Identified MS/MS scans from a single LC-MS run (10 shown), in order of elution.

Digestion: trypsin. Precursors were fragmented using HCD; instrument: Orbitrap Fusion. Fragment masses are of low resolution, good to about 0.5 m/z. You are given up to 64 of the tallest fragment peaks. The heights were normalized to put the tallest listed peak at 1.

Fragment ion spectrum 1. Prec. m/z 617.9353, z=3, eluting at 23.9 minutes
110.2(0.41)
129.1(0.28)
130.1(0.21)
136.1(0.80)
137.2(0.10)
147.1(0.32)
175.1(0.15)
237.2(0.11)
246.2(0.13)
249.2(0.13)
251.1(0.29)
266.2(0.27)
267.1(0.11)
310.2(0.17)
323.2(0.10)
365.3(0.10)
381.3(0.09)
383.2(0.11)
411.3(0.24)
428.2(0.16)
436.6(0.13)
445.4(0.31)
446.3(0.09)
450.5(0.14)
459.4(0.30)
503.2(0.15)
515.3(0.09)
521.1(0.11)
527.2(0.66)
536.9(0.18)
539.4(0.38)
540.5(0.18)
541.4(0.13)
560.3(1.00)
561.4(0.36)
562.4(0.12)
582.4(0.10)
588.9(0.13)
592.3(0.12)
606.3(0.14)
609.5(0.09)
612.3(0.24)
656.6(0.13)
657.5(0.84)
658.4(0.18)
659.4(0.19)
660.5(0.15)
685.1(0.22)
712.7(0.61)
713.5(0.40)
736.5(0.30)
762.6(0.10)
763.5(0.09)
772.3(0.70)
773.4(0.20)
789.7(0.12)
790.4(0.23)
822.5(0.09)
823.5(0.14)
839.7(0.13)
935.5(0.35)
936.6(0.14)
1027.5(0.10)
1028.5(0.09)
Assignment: SSVHQPGSHYCQGCAYK - 90%
Precursor neutral mass: 1850.784 Da
Assigned peaks: {"Imm-H": 110.2, "Imm-Y": 136.1, "y1": 147.1, "b2": 175.1, "a3": 246.2, "y2": 310.2, "y3": 381.3, "b4": 411.3, "b9-H2O²⁺": 450.5, "b9²⁺": 459.4, "y14³⁺": 527.2, "y9²⁺": 536.9, "b5": 539.4, "y15³⁺": 560.3, "b11²⁺": 592.3, "precursor-H2O³⁺": 612.3, "b12²⁺": 656.6, "y12²⁺": 657.5, "b13²⁺": 685.1, "b14²⁺": 736.5, "y7 or b15²⁺": 772.3, "y15²⁺": 839.7, "y8": 935.5, "y8 isotope": 936.6}

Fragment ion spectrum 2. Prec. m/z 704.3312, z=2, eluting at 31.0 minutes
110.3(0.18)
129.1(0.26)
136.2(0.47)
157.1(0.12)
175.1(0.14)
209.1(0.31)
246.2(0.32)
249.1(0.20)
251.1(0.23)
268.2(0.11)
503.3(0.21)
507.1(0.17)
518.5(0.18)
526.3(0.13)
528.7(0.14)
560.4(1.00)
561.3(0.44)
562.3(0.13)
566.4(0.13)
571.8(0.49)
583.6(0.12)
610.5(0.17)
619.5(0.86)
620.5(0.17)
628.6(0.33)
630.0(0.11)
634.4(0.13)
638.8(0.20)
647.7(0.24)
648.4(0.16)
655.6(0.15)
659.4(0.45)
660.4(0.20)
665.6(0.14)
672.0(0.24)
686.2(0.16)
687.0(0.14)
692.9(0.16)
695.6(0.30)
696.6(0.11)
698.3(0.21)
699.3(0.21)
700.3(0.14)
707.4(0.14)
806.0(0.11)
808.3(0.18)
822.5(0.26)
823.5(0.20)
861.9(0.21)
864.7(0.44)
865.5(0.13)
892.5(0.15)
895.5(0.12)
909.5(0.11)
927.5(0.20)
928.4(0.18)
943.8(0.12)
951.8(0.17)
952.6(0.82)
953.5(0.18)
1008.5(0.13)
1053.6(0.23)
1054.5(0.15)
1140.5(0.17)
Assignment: LGPSTGSTAETQCR - 90%
Precursor neutral mass: 1406.648 Da
Assigned peaks: {"y1-H2O": 157.1, "y1": 175.1, "b3": 268.2, "y4": 507.1, "y12²⁺": 619.5, "precursor-H2O²⁺": 695.6, "y6": 707.4, "y7": 808.3, "y8": 895.5, "y9": 952.6, "y9 isotope": 953.5, "y10": 1053.6, "y10 isotope": 1054.5, "y11": 1140.5}

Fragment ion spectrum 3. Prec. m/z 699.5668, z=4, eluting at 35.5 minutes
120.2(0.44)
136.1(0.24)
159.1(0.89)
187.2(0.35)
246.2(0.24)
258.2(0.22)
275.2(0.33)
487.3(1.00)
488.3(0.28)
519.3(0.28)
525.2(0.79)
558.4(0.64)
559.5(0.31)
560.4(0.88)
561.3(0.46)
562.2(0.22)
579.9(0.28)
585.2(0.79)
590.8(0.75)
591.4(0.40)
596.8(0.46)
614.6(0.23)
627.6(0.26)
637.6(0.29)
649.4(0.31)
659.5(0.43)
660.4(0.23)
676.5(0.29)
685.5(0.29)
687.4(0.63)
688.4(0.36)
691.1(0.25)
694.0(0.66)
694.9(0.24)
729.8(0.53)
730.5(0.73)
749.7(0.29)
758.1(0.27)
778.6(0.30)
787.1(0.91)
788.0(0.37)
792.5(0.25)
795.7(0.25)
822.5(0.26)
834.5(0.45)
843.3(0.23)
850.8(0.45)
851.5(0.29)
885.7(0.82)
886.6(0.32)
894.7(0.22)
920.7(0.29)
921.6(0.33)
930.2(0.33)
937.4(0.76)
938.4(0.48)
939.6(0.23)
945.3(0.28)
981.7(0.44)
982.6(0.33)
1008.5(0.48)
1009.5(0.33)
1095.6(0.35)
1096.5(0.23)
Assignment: SVEDVRPHHTDANNQSACFEAPDQK - 90%
Precursor neutral mass: 2794.238 Da
Assigned peaks: {"Imm-F": 120.2, "a2": 159.1, "b2": 187.2, "y2-NH3": 258.2, "y2": 275.2, "y4": 487.3, "y4 isotope": 488.3, "b14³⁺": 525.2, "y5": 558.4, "y5 isotope": 559.5, "b10²⁺": 579.9, "b16³⁺": 596.8, "b11²⁺": 637.6, "y6": 687.4, "y6 isotope": 688.4, "b13²⁺": 729.8, "b14²⁺": 787.1, "y7": 834.5, "b15²⁺": 850.8, "b16²⁺": 894.7, "b8": 920.7, "b17²⁺": 930.2, "y8": 937.4, "b18²⁺": 981.7, "y9": 1008.5, "y9 isotope": 1009.5, "y10": 1095.6, "y10 isotope": 1096.5}

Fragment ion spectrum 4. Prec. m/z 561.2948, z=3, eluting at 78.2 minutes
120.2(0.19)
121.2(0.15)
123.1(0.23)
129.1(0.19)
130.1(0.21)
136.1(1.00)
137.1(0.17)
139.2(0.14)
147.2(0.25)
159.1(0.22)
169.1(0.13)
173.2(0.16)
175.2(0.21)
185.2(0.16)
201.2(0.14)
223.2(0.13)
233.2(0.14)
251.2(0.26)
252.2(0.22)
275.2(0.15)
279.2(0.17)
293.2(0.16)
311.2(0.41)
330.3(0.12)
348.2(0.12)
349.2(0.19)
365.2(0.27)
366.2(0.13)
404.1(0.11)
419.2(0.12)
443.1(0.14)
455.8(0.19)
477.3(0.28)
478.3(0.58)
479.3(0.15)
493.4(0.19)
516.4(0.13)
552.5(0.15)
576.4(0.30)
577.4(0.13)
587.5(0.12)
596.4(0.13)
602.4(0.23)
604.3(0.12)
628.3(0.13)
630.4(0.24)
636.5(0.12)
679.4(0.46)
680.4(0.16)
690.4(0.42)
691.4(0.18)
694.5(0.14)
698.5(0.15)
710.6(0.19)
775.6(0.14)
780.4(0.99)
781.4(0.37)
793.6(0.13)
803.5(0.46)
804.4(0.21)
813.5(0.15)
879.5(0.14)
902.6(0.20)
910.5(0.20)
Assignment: NHLLPDIVTCVQSSR - 90%
Precursor neutral mass: 1680.863 Da
Assigned peaks: {"y1": 175.2, "b3-NH3": 348.2, "y3": 349.2, "b3": 365.2, "y4": 477.3, "b4": 478.3, "b4 isotope": 479.3, "y5": 576.4, "y5 isotope": 577.4, "y6": 679.4, "y6 isotope": 680.4, "b6": 690.4, "b6 isotope": 691.4, "y7": 780.4, "y7 isotope": 781.4, "b7": 803.5, "b7 isotope": 804.4, "y8": 879.5, "b8": 902.6}

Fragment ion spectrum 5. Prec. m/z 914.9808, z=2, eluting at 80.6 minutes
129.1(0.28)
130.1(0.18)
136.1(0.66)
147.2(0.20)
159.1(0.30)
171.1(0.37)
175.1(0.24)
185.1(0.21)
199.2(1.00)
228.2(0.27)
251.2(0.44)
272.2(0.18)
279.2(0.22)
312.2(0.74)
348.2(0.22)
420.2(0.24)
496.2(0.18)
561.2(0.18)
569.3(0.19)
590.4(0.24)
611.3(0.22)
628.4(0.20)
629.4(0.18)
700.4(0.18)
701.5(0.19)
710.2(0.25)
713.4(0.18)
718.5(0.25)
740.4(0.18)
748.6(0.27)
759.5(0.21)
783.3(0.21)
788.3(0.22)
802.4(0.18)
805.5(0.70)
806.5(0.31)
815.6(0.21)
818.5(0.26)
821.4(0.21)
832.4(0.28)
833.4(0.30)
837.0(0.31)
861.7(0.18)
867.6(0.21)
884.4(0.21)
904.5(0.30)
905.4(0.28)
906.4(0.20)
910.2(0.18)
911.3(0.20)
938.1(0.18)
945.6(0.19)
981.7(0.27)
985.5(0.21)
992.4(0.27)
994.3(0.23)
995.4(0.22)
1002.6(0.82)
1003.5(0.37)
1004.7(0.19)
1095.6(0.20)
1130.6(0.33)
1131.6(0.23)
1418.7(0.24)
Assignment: VVIVGCGAQGLNQGLNMR - 90%
Precursor neutral mass: 1827.947 Da
Assigned peaks: {"a2": 171.1, "y1": 175.1, "b2": 199.2, "b3": 312.2, "y3": 420.2, "y5": 590.4, "b7": 628.4, "y6-H2O": 700.4, "y14²⁺": 710.2, "y6": 718.5, "y15²⁺": 759.5, "y7": 832.4, "b10": 884.4, "y8": 945.6, "y9": 1002.6, "y9 isotope": 1003.5, "y10": 1130.6, "y10 isotope": 1131.6, "y14": 1418.7}

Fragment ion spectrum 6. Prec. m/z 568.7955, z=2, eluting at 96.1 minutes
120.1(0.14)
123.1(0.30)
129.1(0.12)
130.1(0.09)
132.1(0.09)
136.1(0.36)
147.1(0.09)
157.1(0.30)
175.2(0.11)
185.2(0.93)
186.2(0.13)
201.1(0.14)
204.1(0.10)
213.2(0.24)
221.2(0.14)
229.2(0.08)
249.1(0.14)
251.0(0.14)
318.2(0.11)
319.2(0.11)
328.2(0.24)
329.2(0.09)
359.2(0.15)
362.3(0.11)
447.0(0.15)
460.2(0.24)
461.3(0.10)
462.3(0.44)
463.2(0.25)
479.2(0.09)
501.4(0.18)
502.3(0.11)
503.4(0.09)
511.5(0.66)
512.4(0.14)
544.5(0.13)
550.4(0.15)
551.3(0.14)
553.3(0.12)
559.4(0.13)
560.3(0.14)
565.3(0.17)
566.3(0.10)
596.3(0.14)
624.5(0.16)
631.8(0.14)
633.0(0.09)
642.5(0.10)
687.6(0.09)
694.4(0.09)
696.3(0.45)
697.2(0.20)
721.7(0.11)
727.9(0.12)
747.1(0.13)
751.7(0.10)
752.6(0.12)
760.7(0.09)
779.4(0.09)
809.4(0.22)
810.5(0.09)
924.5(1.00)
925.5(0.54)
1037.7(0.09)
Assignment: VIDLMCPFAK - 90%
Precursor neutral mass: 1135.576 Da
Assigned peaks: {"Imm-F": 120.1, "y1-H2O": 129.1, "y1": 147.1, "a2": 185.2, "y2-NH3": 201.1, "b2": 213.2, "b3": 328.2, "y4": 462.3, "y5": 565.3, "y6": 696.3, "y6 isotope": 697.2, "y7": 809.4, "y7 isotope": 810.5, "y8": 924.5, "y8 isotope": 925.5, "y9": 1037.7}

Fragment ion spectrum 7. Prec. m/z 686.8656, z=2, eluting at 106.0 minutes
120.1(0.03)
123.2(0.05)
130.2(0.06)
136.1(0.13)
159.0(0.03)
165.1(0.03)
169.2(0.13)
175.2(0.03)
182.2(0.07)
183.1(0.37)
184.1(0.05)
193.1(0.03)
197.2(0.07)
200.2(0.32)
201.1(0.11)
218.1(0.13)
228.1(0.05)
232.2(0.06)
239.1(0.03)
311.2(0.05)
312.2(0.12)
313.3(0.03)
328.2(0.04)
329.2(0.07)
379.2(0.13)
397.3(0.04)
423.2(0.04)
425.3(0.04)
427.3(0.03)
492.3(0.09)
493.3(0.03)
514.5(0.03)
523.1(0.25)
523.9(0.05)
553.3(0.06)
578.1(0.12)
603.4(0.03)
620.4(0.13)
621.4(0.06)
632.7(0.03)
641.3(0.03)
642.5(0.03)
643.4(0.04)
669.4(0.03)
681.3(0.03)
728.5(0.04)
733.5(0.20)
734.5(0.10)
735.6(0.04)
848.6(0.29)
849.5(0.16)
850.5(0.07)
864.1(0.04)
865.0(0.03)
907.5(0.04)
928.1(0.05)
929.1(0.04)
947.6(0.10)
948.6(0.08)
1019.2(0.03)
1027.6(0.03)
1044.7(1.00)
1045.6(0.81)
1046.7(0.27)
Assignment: (+42.01)-SAQPVDIQIFGR - 99%
Molecular formula: C61H97N17O19
Precursor mass error: +1.4 ppm
Cleavages seen: 11 of 11
Precursor neutral mass: 1371.717 Da
Order not fixed by the main ion series: none
Assigned peaks: {"Imm-F": 120.1, "b1": 130.2, "y1": 175.2, "b2-H2O": 183.1, "b2": 201.1, "y2": 232.2, "b3-H2O": 311.2, "b3-NH3": 312.2, "b3": 329.2, "y3": 379.2, "y4": 492.3, "y4 isotope": 493.3, "y9²⁺": 523.1, "y10-H2O²⁺": 578.1, "y5-NH3": 603.4, "y5": 620.4, "y5 isotope": 621.4, "y6": 733.5, "y6 isotope": 734.5, "y7": 848.6, "y7 isotope": 849.5, "y8": 947.6, "y9-NH3": 1027.6, "y9": 1044.7, "y9 isotope": 1045.6}

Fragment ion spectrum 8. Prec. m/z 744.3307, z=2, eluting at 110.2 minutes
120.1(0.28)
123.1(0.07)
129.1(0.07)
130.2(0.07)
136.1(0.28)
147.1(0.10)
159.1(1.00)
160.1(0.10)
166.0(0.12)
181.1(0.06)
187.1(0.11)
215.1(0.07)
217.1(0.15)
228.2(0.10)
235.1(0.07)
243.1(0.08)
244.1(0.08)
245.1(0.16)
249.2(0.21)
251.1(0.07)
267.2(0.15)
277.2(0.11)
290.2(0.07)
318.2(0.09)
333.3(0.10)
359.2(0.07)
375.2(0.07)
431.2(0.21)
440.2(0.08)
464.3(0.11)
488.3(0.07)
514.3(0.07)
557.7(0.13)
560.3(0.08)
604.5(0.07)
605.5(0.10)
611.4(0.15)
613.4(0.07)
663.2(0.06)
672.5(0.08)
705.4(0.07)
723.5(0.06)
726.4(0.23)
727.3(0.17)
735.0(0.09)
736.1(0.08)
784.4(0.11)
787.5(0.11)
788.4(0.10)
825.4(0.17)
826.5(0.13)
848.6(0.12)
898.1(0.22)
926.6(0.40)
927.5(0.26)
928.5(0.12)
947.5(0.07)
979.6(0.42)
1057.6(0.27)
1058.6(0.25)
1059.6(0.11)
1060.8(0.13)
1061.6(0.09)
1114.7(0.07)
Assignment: DEWMTVDFMSVK - 99%
Molecular formula: C66H98N14O21S2
Precursor mass error: -0.3 ppm
Cleavages seen: 9 of 11
Precursor neutral mass: 1486.647 Da
Order not fixed by the main ion series: D1-E2, S10-V11
Assigned peaks: {"Imm-F": 120.1, "y1-H2O": 129.1, "y1-NH3": 130.2, "y1": 147.1, "Imm-W": 159.1, "a2": 217.1, "y2-H2O": 228.2, "b2": 245.1, "y3": 333.3, "b3": 431.2, "y4": 464.3, "y5": 611.4, "y10-H2O²⁺": 613.4, "b5": 663.2, "y6": 726.4, "y7": 825.4, "y8": 926.6, "y8 isotope": 927.5, "y9": 1057.6}

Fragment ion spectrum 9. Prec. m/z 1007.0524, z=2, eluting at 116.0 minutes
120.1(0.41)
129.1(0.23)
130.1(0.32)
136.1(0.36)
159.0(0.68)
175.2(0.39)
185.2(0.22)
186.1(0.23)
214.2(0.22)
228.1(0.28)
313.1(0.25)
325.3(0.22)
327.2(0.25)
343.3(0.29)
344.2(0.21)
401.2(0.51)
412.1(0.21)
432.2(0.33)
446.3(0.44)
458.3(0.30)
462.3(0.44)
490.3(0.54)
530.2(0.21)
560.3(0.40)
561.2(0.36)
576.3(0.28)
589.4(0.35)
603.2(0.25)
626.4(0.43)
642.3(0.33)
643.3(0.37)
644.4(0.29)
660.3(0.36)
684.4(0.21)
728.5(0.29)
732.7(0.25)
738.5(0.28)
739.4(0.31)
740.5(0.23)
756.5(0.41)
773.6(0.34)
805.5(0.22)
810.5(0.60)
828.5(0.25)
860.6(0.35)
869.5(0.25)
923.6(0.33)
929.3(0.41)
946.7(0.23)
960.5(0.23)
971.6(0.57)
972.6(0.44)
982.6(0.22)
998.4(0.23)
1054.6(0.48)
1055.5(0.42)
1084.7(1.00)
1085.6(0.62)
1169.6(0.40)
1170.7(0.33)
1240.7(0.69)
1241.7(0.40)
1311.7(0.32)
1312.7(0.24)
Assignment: TLWMQLGVINEQAAVLAR - 90%
Molecular formula: C90H149N25O25S
Precursor mass error: +1.3 ppm
Cleavages seen: 8 of 17
Precursor neutral mass: 2012.090 Da
Order not fixed by the main ion series: T1-W3, M4-Q5, G7-V8, N10-E11, Q12-A14, V15-A17
Assigned peaks: {"Imm-W": 159.0, "y1": 175.2, "y2-H2O": 228.1, "b3": 401.2, "y4": 458.3, "b5-H2O": 642.3, "b5-NH3": 643.3, "b5": 660.3, "y7": 728.5, "b8": 929.3, "y9": 971.6, "y9 isotope": 972.6, "y10": 1084.7, "y10 isotope": 1085.6, "y12": 1240.7, "y12 isotope": 1241.7}

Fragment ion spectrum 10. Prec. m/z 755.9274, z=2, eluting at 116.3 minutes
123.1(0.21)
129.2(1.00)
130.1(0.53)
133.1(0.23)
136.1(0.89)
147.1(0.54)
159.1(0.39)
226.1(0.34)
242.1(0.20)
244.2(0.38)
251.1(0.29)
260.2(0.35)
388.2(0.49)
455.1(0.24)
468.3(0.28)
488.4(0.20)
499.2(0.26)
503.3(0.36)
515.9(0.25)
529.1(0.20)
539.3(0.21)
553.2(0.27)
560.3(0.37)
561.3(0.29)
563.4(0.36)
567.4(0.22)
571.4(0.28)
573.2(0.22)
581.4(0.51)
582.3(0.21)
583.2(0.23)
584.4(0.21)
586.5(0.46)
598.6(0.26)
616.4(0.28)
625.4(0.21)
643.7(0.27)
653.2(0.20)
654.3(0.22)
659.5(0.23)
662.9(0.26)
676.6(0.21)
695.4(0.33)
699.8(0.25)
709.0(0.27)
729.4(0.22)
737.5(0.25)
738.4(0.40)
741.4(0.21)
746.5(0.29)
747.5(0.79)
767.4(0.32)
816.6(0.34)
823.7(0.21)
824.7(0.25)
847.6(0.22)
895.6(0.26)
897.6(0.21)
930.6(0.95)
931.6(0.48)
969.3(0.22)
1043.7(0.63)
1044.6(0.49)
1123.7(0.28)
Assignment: (-17.03)-QLDKLNSLLDGALK - 99%
Molecular formula: C67H115N17O22
Precursor mass error: -0.0 ppm
Cleavages seen: 10 of 13
Precursor neutral mass: 1509.840 Da
Order not fixed by the main ion series: Q1-D3, G11-A12
Assigned peaks: {"y1-H2O": 129.2, "y1": 147.1, "y2": 260.2, "y4": 388.2, "b4": 468.3, "y5": 503.3, "b5-H2O": 563.4, "b5": 581.4, "b5 isotope": 582.3, "y11²⁺": 586.5, "y6": 616.4, "b6": 695.4, "y7": 729.4, "y8": 816.6, "b8": 895.6, "y9": 930.6, "y9 isotope": 931.6, "y10": 1043.7, "y10 isotope": 1044.6, "b10": 1123.7}